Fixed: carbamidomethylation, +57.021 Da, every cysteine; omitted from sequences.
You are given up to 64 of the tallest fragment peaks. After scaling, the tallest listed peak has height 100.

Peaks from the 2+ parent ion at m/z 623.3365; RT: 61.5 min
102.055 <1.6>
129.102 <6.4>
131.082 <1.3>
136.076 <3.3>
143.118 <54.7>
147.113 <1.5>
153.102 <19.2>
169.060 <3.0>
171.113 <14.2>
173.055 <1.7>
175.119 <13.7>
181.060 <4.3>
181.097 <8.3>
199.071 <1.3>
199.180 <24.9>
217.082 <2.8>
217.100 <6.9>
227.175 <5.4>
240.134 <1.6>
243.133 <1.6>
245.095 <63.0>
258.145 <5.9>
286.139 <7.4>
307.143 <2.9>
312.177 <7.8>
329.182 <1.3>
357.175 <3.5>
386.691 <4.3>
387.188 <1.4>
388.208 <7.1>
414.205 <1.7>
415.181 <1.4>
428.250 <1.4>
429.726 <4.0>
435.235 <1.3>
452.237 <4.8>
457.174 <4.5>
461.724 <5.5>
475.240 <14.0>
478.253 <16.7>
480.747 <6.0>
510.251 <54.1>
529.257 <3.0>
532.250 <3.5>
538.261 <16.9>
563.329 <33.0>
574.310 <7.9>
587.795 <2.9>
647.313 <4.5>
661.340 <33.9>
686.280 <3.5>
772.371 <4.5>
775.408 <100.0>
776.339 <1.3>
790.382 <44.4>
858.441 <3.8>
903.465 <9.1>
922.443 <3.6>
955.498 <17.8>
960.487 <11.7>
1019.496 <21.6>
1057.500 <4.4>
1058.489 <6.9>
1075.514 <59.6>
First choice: IIPM[Oxidation]PDYRPK (prob. 0.98)
Precursor mass error: -0.2 ppm
Neutral mass: 1244.658 Da
Peak identities: 147.113 y1, 563.329 y4, 775.408 y6, 388.208 y6++, 922.443 y7, 461.724 y7++, 1019.496 y8, 510.251 y8++, 227.175 b2, 129.102 y1-H2O, 858.441 y7-CH4SO, 429.726 y7-CH4SO++, 955.498 y8-CH4SO, 478.253 y8-CH4SO++, 199.180 a2, 457.174 internal PM[Oxidation]PD, 532.250 internal PDYR, 776.339 internal PM[Oxidation]PDYR, 136.076 imm Y

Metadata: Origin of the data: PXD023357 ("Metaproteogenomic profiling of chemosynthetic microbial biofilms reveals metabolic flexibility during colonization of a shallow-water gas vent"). Recorded for this sample: organism: microbial mat metagenome (Epsilon- and Gammaproteobacteria); material: filamentous microbial biofilm; setting: shallow-water marine gas vent, about 3 m depth; extract: total protein, Laemmli buffer and urea, in-gel trypsin digest; method: label-free nanoLC-MS/MS, C18, Q Exactive HF, data-dependent acquisition. Proteolysis: trypsin.